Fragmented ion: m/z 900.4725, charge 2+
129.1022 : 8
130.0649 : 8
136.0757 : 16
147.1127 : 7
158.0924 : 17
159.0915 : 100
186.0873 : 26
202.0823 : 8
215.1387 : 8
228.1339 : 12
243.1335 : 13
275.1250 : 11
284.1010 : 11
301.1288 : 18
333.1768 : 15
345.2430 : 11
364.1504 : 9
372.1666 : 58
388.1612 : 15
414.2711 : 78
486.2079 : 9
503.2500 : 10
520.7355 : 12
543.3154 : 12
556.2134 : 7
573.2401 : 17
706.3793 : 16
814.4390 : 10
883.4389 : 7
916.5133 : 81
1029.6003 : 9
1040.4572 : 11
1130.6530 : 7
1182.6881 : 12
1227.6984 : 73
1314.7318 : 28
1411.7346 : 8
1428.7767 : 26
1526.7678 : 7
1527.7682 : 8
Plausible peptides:
1) NAWNSPTLPIYEPGLK (confident)
Mods: none; Chemical formula: C84H126N20O24; From protein: UDP-glucose 6-dehydrogenase (UGDH, O60701); Organism: Homo sapiens; Precursor neutral mass: 1798.930 Da; Stretches of unproven order: N1-A2, P9-I10, P13-L15
Peaks accounted for:
129.1022 : 8 [y1-H2O]
130.0649 : 8 [?]
136.0757 : 16 [Y immonium]
147.1127 : 7 [y1]
158.0924 : 17 [a2]
159.0915 : 100 [W immonium]
186.0873 : 26 [b2]
202.0823 : 8 [int NS]
215.1387 : 8 [int TL]
228.1339 : 12 [?]
243.1335 : 13 [?]
275.1250 : 11 [?]
284.1010 : 11 [?]
301.1288 : 18 [int WN]
333.1768 : 15 [?]
345.2430 : 11 [?]
364.1504 : 9 [?]
372.1666 : 58 [b3]
388.1612 : 15 [int WNS]
414.2711 : 78 [y4]
486.2079 : 9 [b4]
503.2500 : 10 [int PIYE]
520.7355 : 12 [?]
543.3154 : 12 [y5]
556.2134 : 7 [b5-NH3]
573.2401 : 17 [b5]
706.3793 : 16 [y6]
814.4390 : 10 [?]
883.4389 : 7 [?]
916.5133 : 81 [y8]
1029.6003 : 9 [y9]
1040.4572 : 11 [?]
1130.6530 : 7 [y10]
1182.6881 : 12 [?]
1227.6984 : 73 [y11]
1314.7318 : 28 [y12]
1411.7346 : 8 [y13-NH3]
1428.7767 : 26 [y13]
1526.7678 : 7 [?]
1527.7682 : 8 [?]

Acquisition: Sampled organism(s): Homo sapiens. Recorded for this sample: strain: HCA2-hTert; material: primary fibroblasts; genotype: ATG5 knockout; treatment: heavy SILAC labeling (13C6 Arg, 13C6 Lys); time: 4 days of labeling; medium: SILAC MEM with 15% dialyzed FBS; setting: confluent quiescent culture; fraction: 5. Fragmentation used: HCD.